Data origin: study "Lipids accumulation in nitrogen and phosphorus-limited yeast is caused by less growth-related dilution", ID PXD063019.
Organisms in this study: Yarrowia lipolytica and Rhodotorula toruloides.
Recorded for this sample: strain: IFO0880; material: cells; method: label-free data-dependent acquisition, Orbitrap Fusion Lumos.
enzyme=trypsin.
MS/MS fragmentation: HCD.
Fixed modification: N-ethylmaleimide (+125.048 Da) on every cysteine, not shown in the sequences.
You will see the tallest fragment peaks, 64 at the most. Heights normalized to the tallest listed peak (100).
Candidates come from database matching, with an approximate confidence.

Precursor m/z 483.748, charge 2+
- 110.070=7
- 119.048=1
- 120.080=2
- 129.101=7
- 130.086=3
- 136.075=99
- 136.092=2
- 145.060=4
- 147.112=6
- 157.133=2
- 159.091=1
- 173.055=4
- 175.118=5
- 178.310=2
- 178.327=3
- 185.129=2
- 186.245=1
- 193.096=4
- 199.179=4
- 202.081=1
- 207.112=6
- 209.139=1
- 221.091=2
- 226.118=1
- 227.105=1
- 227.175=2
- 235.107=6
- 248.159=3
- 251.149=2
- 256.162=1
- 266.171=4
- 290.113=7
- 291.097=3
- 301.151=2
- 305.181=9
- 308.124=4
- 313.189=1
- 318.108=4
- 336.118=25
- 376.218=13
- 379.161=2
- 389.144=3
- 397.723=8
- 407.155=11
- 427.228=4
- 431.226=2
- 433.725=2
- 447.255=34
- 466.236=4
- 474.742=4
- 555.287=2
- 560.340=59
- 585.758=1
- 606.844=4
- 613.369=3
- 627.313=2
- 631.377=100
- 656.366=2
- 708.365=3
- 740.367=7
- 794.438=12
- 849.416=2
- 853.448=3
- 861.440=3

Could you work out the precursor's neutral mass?
Applying (m/z − 1.00728) × 2 yields 965.481 Da.

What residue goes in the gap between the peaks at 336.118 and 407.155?
The difference is 71.037, which corresponds to alanine (A), residue mass 71.037.

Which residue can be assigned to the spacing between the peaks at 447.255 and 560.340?
Taking the difference yields 113.085, in agreement with leucine or isoleucine (L/I), residue mass 113.084.

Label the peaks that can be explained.
147.11 → y1 +K
248.16 → y2 +T
305.18 → y3 +G
376.22 → y4 +A
447.26 → y5 +A
560.34 → y6 +L
631.38 → y7 +A
794.44 → y8 +Y
397.72 → y8^2+
173.06 → b2 +DG
336.12 → b3 +Y
407.16 → b4 +A
129.10 → y1-H2O
130.09 → y1-NH3
613.37 → y7-H2O
318.11 → b3-H2O
389.14 → b4-H2O
145.06 → a2
308.12 → a3
379.16 → a4
474.74 → precursor-H2O^2+
157.13 → int AL-CO
185.13 → int AL
193.10 → int GY-CO
207.11 → int YA-CO
221.09 → int GY
235.11 → int YA
256.16 → int ALA
301.15 → int AAGT
313.19 → int LAAG
136.08 → immonium Y

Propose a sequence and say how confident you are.
DGYALAAGTK (prob. 99%)

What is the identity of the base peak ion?
m/z 631.377 is assigned as y7, that is, the last 7 residues (ALAAGTK), charge 1+.